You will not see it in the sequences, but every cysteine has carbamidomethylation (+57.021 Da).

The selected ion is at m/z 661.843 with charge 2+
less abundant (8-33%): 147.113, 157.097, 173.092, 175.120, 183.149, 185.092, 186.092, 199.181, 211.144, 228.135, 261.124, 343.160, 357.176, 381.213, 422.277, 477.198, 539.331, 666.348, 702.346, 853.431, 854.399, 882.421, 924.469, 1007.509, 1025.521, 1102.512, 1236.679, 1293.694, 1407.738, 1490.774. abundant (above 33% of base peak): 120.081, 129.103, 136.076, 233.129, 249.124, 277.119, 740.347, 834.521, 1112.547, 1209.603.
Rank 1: LPSTAITEEYAK
ID confidence: very high, 99%
Explained intensity: 38%; Backbone bonds with an ion: 8 of 11; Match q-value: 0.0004; Protein match: ubiquitinyl hydrolase 1 (SMACR_01285, A0A8S8ZWC0); Protein's organism: Sordaria macrospora; Measured neutral mass: 1321.671 Da; Order taken from the database: T7-E9, Y10-A11
Fragment matches:
* 129.103 = y1-H2O
* 136.076 = immonium Y
* 147.113 = y1
* 183.149 = a2
* 211.144 = b2
* 357.176 = internal PSTA
* 381.213 = y3
* 740.347 = y6
* 853.431 = y7
* 924.469 = y8
* 1007.509 = y9-H2O
* 1025.521 = y9
* 1112.547 = y10
* 1209.603 = y11

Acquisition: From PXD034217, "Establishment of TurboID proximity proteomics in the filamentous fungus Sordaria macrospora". The analysed material came from Sordaria macrospora. Recorded for this sample: material: mycelium; medium: Sordaria Westergaard's medium with 50 nM biotin and 40 mg/L arginine; time: 4 days growth; treatment: biotin boost 10 µM, 30 min; extract: biotin affinity purification (Strep-Tactin). Protein digestion was performed with trypsin. Source instrument: Q Exactive HF. Fragment m/z values are singly charged equivalents where a charge could be assigned, and as recorded otherwise.